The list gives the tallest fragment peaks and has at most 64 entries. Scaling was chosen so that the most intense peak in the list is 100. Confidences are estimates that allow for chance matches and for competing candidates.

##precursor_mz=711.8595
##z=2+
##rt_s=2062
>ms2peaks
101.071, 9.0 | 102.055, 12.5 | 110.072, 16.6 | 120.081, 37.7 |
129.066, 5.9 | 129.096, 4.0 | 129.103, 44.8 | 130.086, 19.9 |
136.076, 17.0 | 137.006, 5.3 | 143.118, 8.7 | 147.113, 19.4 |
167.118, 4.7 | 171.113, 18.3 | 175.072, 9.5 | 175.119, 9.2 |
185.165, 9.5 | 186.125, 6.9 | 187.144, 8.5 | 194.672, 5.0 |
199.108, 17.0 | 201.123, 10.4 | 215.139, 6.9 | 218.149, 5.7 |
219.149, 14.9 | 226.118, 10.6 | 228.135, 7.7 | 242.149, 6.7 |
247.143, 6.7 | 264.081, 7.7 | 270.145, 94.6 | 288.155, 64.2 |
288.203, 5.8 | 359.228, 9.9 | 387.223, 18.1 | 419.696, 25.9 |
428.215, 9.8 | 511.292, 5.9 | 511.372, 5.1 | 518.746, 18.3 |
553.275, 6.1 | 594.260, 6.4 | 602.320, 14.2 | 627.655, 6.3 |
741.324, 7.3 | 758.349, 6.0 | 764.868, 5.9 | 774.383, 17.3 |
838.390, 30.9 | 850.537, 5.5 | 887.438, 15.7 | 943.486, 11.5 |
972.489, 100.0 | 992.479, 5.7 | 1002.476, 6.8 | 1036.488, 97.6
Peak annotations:
101.071 imm. Q
120.081 imm. F
171.113 PT-CO internal
175.072 b2
175.119 y1
199.108 PT internal
201.123 SL internal
270.145 b3-H2O
288.155 b3
359.228 a4
387.223 b4
419.696 y7++
518.746 y9++
594.260 y5
741.324 y6
774.383 y7-CH4SO
838.390 y7
972.489 y9-CH4SO
1036.488 y9
Suggested sequence: SSLVPTPFSQM(ox)GR - 99%
Modifications: oxidation on M11 | Monoisotopic mass: 1421.6973 Da | Precursor mass error: +5.0 ppm | Share of listed intensity explained: 62% | Cleavages seen: 7 of 12 | Species: Anaerostipes caccae | Neutral mass: 1421.704 Da | Order not fixed by the main ion series: P5-T6, S9-G12

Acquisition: The study's record names Anaerostipes caccae and Pseudoramibacter alactolyticus. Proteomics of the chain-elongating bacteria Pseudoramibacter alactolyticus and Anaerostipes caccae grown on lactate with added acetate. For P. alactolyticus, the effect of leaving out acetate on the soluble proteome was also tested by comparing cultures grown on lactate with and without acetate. Sample details: material: cells; time: mid-exponential phase. Peptides were produced with trypsin as the protease. Spectra were acquired by HCD fragmentation; the instrument was Q Exactive.